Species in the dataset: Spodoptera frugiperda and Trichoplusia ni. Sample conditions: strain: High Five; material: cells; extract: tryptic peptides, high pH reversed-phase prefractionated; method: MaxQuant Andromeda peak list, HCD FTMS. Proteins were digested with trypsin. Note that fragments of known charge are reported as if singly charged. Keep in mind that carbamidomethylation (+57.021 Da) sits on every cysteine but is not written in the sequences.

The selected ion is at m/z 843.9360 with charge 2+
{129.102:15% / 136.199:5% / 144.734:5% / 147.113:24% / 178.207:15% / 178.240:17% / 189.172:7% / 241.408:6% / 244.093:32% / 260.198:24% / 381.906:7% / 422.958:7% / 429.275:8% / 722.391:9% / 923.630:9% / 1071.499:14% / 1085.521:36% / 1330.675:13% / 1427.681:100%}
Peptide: NEITELRNDINDLK
Chance of being right: 90%
Elemental formula: C70H119N21O27 | Matched intensity: 72% | Bond coverage: 5 of 13 | Measured neutral mass: 1685.857 Da | Order taken from the database: N1-E2, T4-D9, I10-D12
Annotation:
y1-H2O: 129.102
y1: 147.113
b2: 244.093
y2: 260.198
y12^2: 722.391
b9: 1085.521
y11: 1330.675
b12: 1427.681